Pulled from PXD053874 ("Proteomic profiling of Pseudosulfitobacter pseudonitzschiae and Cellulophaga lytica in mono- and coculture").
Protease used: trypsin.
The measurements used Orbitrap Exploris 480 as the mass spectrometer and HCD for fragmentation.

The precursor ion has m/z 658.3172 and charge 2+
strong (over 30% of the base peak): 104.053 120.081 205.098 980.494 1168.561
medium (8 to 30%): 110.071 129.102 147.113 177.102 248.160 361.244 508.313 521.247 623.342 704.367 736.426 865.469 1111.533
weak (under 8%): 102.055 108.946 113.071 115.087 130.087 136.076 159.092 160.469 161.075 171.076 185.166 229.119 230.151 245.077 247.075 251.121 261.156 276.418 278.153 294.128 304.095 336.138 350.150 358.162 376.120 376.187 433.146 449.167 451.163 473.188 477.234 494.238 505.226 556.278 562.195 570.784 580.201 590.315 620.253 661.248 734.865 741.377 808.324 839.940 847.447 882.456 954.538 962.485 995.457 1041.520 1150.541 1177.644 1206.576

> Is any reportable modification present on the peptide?
The answer is no.

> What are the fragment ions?
102.06 → Imm-E
104.05 → Imm-M
120.08 → Imm-F
129.10 → y1-H2O
130.09 → y1-NH3
147.11 → y1
177.10 → a2
205.10 → b2
229.12 → internal ID
230.15 → y2-H2O
245.08 → internal DE
247.08 → internal MD
248.16 → y2
304.10 → internal GMD
336.14 → b3
358.16 → internal DEI
361.24 → y3
376.12 → internal MDE
376.19 → internal IDF
451.16 → b4
473.19 → internal DEID
477.23 → internal DFLT
508.31 → y4
556.28 → y9++
562.20 → b5-H2O
580.20 → b5
623.34 → y5
736.43 → y6
808.32 → b7
847.45 → y7-H2O
865.47 → y7
962.49 → y8-H2O
980.49 → y8
1111.53 → y9
1150.54 → y10-H2O
1168.56 → y10

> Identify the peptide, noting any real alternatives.
FGMDEIDFLTK
Assignment confidence: firm

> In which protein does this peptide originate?
Hydrolase of the alpha/beta superfamily protein (Celly_1054, F0RES8, Cellulophaga lytica), residues 351 to 361.

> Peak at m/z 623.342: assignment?
m/z: 623.342 | Ion: y5 | Description: the last 5 residues (DFLTK), charge 1+